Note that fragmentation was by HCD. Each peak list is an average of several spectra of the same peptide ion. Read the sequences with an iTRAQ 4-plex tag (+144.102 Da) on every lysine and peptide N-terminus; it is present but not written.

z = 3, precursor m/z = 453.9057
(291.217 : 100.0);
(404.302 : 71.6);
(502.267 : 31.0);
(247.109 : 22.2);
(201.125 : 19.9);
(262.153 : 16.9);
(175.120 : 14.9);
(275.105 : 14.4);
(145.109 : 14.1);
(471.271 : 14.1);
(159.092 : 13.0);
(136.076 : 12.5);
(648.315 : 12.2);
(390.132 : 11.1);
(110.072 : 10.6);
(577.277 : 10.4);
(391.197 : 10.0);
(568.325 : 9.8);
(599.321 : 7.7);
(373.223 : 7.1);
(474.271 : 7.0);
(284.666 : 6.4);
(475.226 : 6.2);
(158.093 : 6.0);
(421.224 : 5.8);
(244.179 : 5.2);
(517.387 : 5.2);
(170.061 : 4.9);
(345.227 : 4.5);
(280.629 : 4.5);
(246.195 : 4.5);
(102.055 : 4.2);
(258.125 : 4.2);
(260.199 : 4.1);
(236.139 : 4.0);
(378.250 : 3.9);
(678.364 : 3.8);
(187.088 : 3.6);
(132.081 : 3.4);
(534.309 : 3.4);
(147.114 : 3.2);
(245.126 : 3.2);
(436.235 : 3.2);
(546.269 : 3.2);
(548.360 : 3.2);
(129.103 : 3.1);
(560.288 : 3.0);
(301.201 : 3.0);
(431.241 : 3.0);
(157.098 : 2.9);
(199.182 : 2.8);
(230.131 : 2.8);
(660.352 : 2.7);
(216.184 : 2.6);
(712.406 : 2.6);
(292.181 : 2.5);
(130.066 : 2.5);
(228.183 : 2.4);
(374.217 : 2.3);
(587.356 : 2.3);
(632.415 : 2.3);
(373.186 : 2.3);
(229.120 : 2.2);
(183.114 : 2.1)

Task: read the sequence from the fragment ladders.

The precursor appears at m/z 453.9057 with charge 3+; its neutral mass is 1358.695 Da.

y series, C-terminal end first, starting from the mass of water plus a proton (19.018):
y1 175.120: +156.102 = R
y2 262.153: +87.033 = S
y3 391.197: +129.044 = E
y4 577.277: +186.080 = W
y5 648.315: +71.038 = A
Mass difference, last y ion to MH+: 711.39 = a gap, not read here

b series from the N-terminal end, starting value H+ (1.007):
b1 244.179: +243.172 = V with the terminal +144.10
b2 373.223: +129.044 = E
b3 502.267: +129.044 = E
b4 599.321: +97.054 = P
b5 712.406: +113.085 = L/I

The matching sequence is VEEPLAWESR, which has a calculated mass of 1358.695 Da. Note that the steps do not separate L from I.

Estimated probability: 99%
Explained peaks:
* 102.055 = immonium E
* 145.109 = whole tag
* 158.093 = y1-NH3
* 159.092 = immonium W
* 175.120 = y1
* 216.184 = a1
* 244.179 = b1
* 245.126 = y2-NH3
* 262.153 = y2
* 280.629 = y4-NH3^2
* 345.227 = a2
* 373.186 = y3-H2O
* 373.223 = b2
* 391.197 = y3
* 474.271 = a3
* 502.267 = b3
* 577.277 = y4
* 599.321 = b4
* 648.315 = y5
* 712.406 = b5